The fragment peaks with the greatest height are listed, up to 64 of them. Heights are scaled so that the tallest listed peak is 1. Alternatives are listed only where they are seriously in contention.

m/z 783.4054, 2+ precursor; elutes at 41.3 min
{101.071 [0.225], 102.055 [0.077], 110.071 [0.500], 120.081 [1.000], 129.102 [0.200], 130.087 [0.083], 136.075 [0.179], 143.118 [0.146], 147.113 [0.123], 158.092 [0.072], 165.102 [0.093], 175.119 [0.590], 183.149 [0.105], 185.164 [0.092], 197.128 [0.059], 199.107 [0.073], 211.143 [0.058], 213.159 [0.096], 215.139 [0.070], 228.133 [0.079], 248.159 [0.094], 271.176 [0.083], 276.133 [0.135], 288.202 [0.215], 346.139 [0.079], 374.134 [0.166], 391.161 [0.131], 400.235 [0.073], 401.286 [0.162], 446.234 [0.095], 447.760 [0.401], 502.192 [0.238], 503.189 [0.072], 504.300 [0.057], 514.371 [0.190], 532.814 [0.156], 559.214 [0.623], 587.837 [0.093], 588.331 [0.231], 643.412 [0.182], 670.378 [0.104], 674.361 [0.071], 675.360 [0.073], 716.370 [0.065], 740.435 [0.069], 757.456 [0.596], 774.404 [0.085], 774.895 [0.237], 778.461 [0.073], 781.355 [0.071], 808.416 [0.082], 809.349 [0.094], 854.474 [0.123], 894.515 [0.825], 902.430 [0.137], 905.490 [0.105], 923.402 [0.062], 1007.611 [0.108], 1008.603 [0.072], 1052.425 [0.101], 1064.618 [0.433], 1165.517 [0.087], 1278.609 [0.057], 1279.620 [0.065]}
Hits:
  (pyro)-QDFQGLHNELLLR [almost certain, 99%]
Mass error: -2.3 ppm; Share of listed intensity explained: 74%; Source protein: Serine/threonine-protein kinase ATR (ATR, Q13535); Residues whose order the peaks leave open: Q1-D2
Peak annotations:
101.071 Q immonium
102.055 E immonium
110.071 H immonium
120.081 F immonium
158.092 y1-17
175.119 y1
271.176 y2-17
276.133 int FQ
288.202 y2
346.139 a3
374.134 b3
391.161 int DFQ
401.286 y3
447.760 y7^2+
502.192 b4
504.300 y8^2+
514.371 y4
532.814 y9^2+
559.214 b5
587.837 y10-18^2+
588.331 y10-17^2+
643.412 y5
670.378 y11^2+
740.435 y6-17
757.456 y6
774.404 precursor-18^2+
774.895 precursor-17^2+
809.349 b7
894.515 y7
923.402 b8
1064.618 y9
1165.517 b10
1278.609 b11
1279.620 b11 iso1

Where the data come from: Sample: Homo sapiens. Sample details: run type: fraction series; strain: MHCC97H; material: cells; health: hepatocellular carcinoma; method: Q Exactive, data-dependent LC-MS/MS. The technique used to fragment the peptides was HCD.